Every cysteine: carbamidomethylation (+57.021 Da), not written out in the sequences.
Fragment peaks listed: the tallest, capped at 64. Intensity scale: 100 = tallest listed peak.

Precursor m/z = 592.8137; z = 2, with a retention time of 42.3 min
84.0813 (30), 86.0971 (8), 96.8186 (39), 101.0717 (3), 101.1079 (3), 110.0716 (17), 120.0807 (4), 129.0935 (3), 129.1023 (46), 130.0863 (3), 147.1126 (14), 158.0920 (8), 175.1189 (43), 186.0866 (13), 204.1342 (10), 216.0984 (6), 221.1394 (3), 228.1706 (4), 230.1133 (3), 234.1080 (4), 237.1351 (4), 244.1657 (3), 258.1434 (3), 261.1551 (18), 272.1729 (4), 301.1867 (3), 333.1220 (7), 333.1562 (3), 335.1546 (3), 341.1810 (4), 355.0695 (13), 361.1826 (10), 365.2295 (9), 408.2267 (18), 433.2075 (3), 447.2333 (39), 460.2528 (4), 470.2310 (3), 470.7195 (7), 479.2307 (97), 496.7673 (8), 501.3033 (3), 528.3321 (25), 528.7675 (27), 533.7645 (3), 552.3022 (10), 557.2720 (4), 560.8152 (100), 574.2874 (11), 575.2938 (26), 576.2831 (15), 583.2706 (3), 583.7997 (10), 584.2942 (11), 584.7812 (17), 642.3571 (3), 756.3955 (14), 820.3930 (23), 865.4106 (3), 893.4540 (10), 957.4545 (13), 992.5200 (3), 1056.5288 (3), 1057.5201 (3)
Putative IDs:
- KVHNM[+15.9949]VVGER (99%)
Error: -0.3 ppm | Order not fixed by the main ion series: N4-V6, G8-E9
Fragment ions: 84.0813 K-NH3 immonium, 101.1079 a1, 110.0716 H immonium, 158.0920 y1-NH3, 175.1189 y1, 228.1706 b2, 361.1826 y3, 365.2295 b3, 447.2333 y8-CH4SO²⁺, 460.2528 y4, 470.2310 y8-H2O²⁺, 470.7195 y8-NH3²⁺, 479.2307 y8²⁺, 496.7673 y9-CH4SO²⁺, 528.7675 y9²⁺, 560.8152 p-CH4SO²⁺, 583.7997 p-H2O²⁺, 584.2942 p-NH3²⁺, 642.3571 y6-CH4SO, 756.3955 y7-CH4SO, 820.3930 y7, 893.4540 y8-CH4SO, 957.4545 y8, 992.5200 y9-CH4SO, 1056.5288 y9

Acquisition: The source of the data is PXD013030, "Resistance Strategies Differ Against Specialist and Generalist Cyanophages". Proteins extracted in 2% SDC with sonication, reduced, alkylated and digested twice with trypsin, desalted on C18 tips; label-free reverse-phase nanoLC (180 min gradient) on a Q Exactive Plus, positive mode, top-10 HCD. The sample: organism: Synechococcus; treatment: cyanophage infection. Peptides were generated by digestion with trypsin. The spectra were recorded with HCD fragmentation.